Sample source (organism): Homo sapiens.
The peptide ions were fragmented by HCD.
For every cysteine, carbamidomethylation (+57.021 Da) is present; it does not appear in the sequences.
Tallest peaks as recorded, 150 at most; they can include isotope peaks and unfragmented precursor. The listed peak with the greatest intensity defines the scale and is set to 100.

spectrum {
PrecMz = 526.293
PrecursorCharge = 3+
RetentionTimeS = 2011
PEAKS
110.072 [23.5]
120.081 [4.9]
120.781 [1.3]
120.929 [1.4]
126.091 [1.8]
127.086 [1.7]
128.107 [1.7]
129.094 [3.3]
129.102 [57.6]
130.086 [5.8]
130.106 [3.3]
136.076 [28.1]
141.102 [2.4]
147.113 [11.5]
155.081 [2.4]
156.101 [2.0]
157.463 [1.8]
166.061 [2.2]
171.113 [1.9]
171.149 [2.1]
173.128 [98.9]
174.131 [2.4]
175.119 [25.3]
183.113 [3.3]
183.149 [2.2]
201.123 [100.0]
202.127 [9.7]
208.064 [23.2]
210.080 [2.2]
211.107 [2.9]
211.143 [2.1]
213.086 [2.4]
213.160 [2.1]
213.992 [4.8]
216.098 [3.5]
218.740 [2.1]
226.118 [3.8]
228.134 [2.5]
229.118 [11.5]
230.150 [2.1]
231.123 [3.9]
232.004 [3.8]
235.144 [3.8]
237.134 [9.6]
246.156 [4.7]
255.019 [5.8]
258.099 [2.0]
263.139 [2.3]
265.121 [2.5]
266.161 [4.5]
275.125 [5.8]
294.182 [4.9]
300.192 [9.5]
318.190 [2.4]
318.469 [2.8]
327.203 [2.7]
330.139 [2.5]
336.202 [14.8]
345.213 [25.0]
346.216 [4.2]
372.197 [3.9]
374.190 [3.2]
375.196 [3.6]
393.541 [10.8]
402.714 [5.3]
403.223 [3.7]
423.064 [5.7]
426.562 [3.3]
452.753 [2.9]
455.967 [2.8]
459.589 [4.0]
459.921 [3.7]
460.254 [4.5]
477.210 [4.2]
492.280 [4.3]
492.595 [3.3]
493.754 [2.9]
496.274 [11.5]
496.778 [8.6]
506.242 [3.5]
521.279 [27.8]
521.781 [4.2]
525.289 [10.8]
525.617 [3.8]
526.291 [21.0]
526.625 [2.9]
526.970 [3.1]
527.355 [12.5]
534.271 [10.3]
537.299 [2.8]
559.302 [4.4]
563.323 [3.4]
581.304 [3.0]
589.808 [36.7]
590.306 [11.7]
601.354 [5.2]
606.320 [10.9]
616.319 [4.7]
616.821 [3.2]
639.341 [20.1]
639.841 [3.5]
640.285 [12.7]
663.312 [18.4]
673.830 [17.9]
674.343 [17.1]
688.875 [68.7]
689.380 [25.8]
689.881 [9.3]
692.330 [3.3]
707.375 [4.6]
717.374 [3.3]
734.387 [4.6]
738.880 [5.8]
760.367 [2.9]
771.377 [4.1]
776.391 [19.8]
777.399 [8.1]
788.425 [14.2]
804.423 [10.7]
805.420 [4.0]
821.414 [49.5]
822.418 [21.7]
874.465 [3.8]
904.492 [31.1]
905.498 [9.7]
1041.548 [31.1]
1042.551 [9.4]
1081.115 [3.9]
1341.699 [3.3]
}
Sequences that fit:
1. SIVVHHKIEMLDR, 99%
PTMs: none
Elemental formula: C69H117N21O19S
Calculated monoisotopic mass: 1575.8555 Da
Explained intensity: 54%
From protein: Beta-1,3-galactosyl-O-glycosyl-glycoprotein beta-1,6-N-acetylglucosaminyltransferase (GCNT1, Q02742)
Protein's organism: Homo sapiens
Precursor neutral mass: 1575.857 Da
Order not fixed by the main ion series: S1-I2, M10-D12
Peak identities: 175.119 is y1 | 534.271 is y4 | 663.312 is y5 | 776.391 is y6 | 904.492 is y7 | 452.753 is y7++ | 1041.548 is y8 | 521.279 is y8++ | 589.808 is y9++ | 639.341 is y10++ | 426.562 is y10+++ | 688.875 is y11++ | 459.589 is y11+++ | 201.123 is b2 | 300.192 is b3 | 183.113 is b2-H2O | 173.128 is a2 | 526.291 is precursor+++ | 213.160 is internal-IV | 229.118 is internal-LD | 237.134 is internal-VH | 266.161 is internal-HK | 275.125 is internal-HH | 336.202 is internal-VVH | 110.072 is immonium H | 174.131 is a2 iso1 | 202.127 is b2 iso1 | 459.921 is y11+++ iso1 | 460.254 is y11+++ iso2 | 521.781 is y8++ iso1 | 526.625 is precursor+++ iso1 | 590.306 is y9++ iso1 | 639.841 is y10++ iso1 | 689.380 is y11++ iso1 | 689.881 is y11++ iso2 | 777.399 is y6 iso1 | 905.498 is y7 iso1 | 1042.551 is y8 iso1